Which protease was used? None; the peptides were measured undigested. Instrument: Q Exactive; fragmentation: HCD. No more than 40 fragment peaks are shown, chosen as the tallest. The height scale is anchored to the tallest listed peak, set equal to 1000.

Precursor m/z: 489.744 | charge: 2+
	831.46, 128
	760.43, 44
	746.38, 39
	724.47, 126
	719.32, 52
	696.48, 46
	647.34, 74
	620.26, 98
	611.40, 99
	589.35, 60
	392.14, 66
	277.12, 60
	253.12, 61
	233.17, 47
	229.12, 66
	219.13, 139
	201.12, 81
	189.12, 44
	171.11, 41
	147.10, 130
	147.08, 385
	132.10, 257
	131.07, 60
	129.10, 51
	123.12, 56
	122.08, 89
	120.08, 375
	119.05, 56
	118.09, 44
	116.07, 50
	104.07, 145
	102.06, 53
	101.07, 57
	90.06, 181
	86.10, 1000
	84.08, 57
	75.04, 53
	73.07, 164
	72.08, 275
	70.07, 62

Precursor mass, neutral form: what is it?
977.473 Da = 2 × (m/z − 1.00728).

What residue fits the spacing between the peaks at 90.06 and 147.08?
The interval measures 57.02 and matches glycine (G), residue mass 57.02.

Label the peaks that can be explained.
- y1 +A, 90.06
- y2 +G, 147.08
- b2 +VE, 229.12
- b5 +FED, 620.26
- a2, 201.12
- internal LG, 171.11
- internal EF, 277.12
- internal FED, 392.14
- imm. V, 72.08
- imm. L/I, 86.10
- imm. E, 102.06
- imm. F, 120.08

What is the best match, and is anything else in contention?
* VEFEDVLGA (prob. 99%)

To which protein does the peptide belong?
Heterogeneous nuclear ribonucleoprotein L (HNRNPL, P14866), residues 142 to 150.

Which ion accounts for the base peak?
m/z 86.10 is identified as imm. L/I, representing the immonium ion of leucine or isoleucine.